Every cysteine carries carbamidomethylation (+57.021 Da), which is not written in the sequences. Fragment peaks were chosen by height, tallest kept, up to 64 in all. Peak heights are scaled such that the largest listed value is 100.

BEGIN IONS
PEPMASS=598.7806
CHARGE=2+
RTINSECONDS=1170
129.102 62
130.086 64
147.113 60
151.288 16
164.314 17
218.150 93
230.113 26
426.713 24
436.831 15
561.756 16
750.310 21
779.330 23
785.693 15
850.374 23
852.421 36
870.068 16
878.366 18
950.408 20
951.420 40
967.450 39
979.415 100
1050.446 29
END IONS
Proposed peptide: TQDYRDAEAK, probability 99%
Molecular formula: C49H77N15O20; Mass error: -0.2 ppm; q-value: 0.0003; Protein's organism: Trichoplusia ni; Neutral mass: 1195.547 Da; Residues the ladder does not order: T1-Q2, Y4-D6
Annotated peaks: 129.10 (y_1-H2O), 130.09 (y_1-NH3), 147.11 (y_1), 218.15 (y_2), 230.11 (b_2), 426.71 (y_7++), 779.33 (b_6), 850.37 (b_7), 852.42 (y_7), 951.42 (a_8), 967.45 (y_8), 979.42 (b_8), 1050.45 (b_9)

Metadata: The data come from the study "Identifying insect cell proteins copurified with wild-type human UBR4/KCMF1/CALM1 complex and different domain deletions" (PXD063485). The origin of the sample is Trichoplusia ni. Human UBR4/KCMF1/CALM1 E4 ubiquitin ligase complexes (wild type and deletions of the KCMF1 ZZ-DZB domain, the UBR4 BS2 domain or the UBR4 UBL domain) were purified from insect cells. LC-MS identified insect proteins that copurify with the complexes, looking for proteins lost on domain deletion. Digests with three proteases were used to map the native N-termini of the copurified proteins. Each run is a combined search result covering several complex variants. Recorded for this sample: strain: High Five cells; material: purified recombinant human UBR4/KCMF1/CALM1 complex with copurified insect proteins; extract: HisTrap affinity and size-exclusion purification. The digesting enzyme was trypsin. The fragmentation method was HCD, and the measurements were made on Orbitrap Exploris 480.